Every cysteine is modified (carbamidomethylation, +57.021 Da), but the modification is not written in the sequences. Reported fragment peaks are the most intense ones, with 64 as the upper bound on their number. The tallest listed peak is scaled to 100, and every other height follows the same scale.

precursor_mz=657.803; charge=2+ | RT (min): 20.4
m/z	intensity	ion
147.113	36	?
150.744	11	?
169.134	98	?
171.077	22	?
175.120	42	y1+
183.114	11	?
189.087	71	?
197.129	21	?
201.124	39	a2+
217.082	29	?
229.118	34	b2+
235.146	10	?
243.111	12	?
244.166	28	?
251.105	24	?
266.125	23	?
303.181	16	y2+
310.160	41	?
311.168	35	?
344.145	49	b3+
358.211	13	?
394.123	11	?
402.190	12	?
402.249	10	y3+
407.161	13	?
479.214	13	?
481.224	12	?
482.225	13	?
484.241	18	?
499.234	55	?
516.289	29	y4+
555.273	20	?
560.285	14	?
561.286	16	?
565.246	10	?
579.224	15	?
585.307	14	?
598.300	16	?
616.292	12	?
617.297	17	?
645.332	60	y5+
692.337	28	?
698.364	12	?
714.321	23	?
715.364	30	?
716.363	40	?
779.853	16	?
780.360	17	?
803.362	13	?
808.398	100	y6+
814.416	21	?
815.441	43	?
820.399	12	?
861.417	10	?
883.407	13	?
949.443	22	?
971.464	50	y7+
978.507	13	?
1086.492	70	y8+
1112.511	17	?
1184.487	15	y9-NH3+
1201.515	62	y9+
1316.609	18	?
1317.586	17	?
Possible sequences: {"IDDYYENVQR": 0.99}
Formula: C57H83N15O21
Intensity explained: 34%
Bonds covered: 9 of 9
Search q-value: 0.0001
Stretches of unproven order: none

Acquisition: Experimental condition: organism: Plasmodium falciparum; strain: NF54; extract: streptavidin pull-down of biotinylated proteins; method: nanoLC-MS/MS Orbitrap Exploris 480 DDA positive mode. Protease for the digest: trypsin. Ions fragmented via HCD.